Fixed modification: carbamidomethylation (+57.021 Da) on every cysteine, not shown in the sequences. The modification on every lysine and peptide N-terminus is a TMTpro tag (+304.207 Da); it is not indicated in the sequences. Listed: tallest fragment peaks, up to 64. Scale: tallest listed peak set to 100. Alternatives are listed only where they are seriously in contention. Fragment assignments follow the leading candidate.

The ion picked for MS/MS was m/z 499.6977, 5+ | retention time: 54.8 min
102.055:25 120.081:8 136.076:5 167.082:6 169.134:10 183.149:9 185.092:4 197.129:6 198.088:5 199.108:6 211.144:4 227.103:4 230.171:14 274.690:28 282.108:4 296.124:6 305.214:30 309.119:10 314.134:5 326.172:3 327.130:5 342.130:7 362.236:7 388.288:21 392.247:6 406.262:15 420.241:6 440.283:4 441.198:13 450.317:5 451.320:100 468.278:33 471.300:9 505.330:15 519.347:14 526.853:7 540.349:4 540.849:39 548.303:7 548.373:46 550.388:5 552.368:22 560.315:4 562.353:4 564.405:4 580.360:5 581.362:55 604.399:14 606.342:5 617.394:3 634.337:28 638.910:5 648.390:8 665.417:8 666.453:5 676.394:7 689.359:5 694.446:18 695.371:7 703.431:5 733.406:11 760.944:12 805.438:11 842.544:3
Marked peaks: {"451.320": "y1+", "548.373": "y2+", "274.690": "y2++", "406.262": "b1+", "519.347": "b2+", "648.390": "b3+", "540.849": "b4++", "638.910": "b6++", "703.431": "b7++", "760.944": "b8++", "296.124": "int(PSE-H2O)", "314.134": "int(PSE)", "326.172": "int(PVE)", "342.130": "int(EDP)", "441.198": "int(PVED)", "102.055": "Imm-E", "305.214": "intact tag"}
Sequence: TIEKPVEDPSELPK
Probability: 99%
Modifications: only the fixed ones; Formula: C94[13C]21H191N19[15N]6O34; Monoisotopic mass: 2493.4512 Da; Explained intensity: 45%; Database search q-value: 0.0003; Measured neutral mass: 2493.452 Da

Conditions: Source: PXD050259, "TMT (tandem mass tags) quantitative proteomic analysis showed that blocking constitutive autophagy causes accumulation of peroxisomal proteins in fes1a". The sample under study is from Arabidopsis thaliana. Experimental condition: material: seedlings; medium: MS solid medium. Digestion was done with trypsin. Fragment spectra were generated by HCD and measured on Q Exactive HF.